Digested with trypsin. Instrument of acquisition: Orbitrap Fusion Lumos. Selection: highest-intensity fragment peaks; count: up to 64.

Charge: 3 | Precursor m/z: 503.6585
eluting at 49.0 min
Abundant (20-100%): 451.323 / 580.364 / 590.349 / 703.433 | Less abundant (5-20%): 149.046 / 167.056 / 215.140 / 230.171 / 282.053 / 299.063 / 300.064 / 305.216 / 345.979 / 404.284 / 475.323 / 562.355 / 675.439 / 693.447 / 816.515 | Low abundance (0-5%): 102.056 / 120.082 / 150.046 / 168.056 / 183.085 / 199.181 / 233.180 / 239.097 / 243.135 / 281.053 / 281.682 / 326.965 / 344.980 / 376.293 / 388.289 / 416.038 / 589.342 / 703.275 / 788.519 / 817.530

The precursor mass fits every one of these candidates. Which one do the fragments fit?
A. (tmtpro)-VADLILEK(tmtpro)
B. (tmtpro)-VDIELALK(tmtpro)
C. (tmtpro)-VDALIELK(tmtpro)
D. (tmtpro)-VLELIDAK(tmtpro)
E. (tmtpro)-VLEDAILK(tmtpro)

Answer: A
Ion types: b and y; matched: 8 for A, 2 for B, 6 for C, 2 for D and 2 for E.

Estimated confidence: 99%
Annotation: 102.06 [imm. E] | 215.14 [internal LE-CO] | 243.14 [internal LE] | 281.68 [y2-H2O 2+] | 305.22 [cleaved tag] | 376.29 [a1] | 404.28 [b1] | 451.32 [y1] | 475.32 [b2] | 562.36 [a3] | 580.36 [y2] | 590.35 [b3] | 675.44 [y3-H2O] | 693.45 [y3] | 703.43 [b4] | 788.52 [y4-H2O] | 816.52 [b5]